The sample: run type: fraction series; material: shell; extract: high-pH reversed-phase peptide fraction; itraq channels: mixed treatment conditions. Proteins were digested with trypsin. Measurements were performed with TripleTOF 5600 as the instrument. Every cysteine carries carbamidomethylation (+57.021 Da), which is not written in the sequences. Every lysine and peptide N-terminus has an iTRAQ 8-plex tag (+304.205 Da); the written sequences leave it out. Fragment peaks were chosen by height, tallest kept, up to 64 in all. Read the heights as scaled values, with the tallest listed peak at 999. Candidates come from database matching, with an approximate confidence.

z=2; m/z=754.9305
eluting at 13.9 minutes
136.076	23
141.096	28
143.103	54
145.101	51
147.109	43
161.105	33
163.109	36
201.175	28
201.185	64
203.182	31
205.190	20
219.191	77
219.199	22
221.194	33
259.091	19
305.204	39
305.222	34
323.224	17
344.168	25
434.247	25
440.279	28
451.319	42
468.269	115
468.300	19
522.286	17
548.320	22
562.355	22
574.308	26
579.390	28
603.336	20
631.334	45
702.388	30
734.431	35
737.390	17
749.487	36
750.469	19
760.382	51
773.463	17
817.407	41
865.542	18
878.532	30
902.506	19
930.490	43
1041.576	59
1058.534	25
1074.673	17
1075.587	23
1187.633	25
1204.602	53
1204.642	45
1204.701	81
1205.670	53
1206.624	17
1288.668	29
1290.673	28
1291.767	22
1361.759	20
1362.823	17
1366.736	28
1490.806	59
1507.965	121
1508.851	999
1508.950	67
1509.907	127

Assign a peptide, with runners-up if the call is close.
YYEGLQK (99%)

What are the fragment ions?
imm(Y) 136.08 | a1 440.28 | y1 451.32 | b1 468.27 | y2-NH3 562.36 | a2 603.34 | b2 631.33 | y4 749.49 | b3 760.38 | b4 817.41 | y5 878.53 | b5 930.49 | y6 1041.58 | b6 1058.53 | p 1508.85

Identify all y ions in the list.
y1, y4, y5 and y6.